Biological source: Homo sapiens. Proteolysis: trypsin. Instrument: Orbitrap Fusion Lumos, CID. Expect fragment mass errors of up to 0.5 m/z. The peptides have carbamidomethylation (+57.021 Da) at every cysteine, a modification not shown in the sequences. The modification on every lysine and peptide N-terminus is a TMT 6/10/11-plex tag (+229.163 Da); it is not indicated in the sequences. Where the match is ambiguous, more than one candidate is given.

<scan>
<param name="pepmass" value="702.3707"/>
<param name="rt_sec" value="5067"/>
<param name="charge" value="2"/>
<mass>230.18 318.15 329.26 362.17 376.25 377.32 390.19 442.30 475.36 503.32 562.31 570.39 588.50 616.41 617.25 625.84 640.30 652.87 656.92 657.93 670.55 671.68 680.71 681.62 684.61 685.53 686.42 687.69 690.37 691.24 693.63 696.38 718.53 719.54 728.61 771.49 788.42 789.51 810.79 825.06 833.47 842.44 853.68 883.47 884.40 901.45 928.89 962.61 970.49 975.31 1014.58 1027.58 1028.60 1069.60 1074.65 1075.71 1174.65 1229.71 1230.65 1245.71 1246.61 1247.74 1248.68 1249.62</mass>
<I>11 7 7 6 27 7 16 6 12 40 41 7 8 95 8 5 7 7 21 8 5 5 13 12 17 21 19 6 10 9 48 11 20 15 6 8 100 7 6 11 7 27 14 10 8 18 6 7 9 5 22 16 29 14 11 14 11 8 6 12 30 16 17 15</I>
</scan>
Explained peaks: 562.31 y5; 788.42 y7 +PE; 901.45 y8 +I; 1014.58 y9 +L; 390.19 b1 +C; 503.32 b2 +L; 616.41 b3 +I; 842.44 b5 +PE; 970.49 b7 +GA; 1069.60 b8 +V; 1229.71 b9 +C; 318.15 y2-NH3; 883.47 y8-H2O; 442.30 y8-H2O++; 362.17 a1; 475.36 a2; 588.50 a3; 685.53 a4; 693.63 precursor-H2O++; 617.25 b3 isotope; 789.51 y7 isotope; 1230.65 b9 isotope
Interpretation: CLIPEGAVCR
P(correct): 99%
PTMs: only the fixed ones | Formula: C56[13C]4H103N16[15N]O17S2 | Monoisotopic mass: 1402.7264 Da | Precursor mass error: +0.3 ppm | Intensity explained: 52% | Cleavages seen: 7 of 9 | Organism: Homo sapiens | Measured neutral mass: 1402.727 Da